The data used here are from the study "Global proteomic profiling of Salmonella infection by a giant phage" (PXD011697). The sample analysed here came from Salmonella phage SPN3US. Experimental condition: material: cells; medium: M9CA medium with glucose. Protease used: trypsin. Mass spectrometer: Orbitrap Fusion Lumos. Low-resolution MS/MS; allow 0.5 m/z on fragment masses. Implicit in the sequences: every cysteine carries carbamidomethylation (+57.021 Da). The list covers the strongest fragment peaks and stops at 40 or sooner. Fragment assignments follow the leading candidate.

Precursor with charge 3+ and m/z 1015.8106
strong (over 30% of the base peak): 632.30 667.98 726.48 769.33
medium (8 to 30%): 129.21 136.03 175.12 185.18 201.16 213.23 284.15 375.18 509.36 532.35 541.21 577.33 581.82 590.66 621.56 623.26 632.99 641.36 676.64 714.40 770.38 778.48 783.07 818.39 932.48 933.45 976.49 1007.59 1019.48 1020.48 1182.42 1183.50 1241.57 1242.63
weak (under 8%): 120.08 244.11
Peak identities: y_4 509.36 | y_6 +PY 769.33 | y_8 +SY 1019.48 | y_9 +Y 1182.42 | b_3 +YPN 375.18 | b_10^2 541.21 | b_13^2 +VTA 676.64 | b_14^2 +V 726.48 | b_15^2 +I 783.07 | b_16^2 +A 818.39 | y_1-18 129.21 | b_2-17 244.11 | b_13-18^2 667.98 | y_10^2 or b_12^2 641.36 | y_7 or b_18^2 932.48 | imm. F 120.08 | imm. Y 136.03 | y_6 M+1 770.38 | y_8 M+1 1020.48 | y_9 M+1 1183.50
Hits:
1. YPNGQM(ox)GSETVTAVIAEVYSYPYNFTK (fairly high)
Formula: C138H201N31O45S
Intensity explained: 59%
Cleavages seen: 10 of 26
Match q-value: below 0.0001
Protein match: Virion structural protein (SPN3US_0143, G5DEN6)
Position in protein: 172-198
Taxon: Salmonella phage
Measured neutral mass: 3044.410 Da
Residues whose order the peaks leave open: Y1-N3, G4-T10, V11-A13, E17-V18, S20-Y21, P22-Y23, N24-K27